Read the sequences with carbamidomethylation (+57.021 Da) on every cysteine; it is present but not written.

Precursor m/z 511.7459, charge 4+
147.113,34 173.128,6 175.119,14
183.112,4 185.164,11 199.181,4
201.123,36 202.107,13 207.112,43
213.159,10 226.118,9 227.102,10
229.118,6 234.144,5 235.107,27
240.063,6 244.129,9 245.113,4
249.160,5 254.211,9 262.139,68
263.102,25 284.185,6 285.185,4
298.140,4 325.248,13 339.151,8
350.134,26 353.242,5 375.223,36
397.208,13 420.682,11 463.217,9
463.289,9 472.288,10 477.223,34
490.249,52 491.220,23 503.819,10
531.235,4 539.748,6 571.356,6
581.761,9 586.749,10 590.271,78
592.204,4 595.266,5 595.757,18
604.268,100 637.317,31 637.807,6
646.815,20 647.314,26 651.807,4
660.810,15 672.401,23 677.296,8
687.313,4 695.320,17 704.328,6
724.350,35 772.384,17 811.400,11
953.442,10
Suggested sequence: GNGPDLIYLPELSFDIDK + a calcium ion in place of two protons (+37.947 Da) (site open)
Confidence: low, 40%
Not ruled out: none
Assignments:
  147.113 y1
  244.129 y2-H2O
  245.113 y2-NH3
  262.139 y2
  350.134 SFD internal
  375.223 y3
  463.217 LSFD internal
  490.249 y4
  592.204 b6
  637.317 y5
  724.350 y6

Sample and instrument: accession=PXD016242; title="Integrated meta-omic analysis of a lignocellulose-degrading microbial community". The sample: organism: SEM1b microbial consortium (Ruminiclostridium thermocellum, Coprothermobacter proteolyticus, Methanothermobacter thermautotrophicus and others); material: cells from culture; medium: spruce cellulose medium; time: 18 h. The proteins underwent trypsin digestion. Acquisition: HCD on Q Exactive.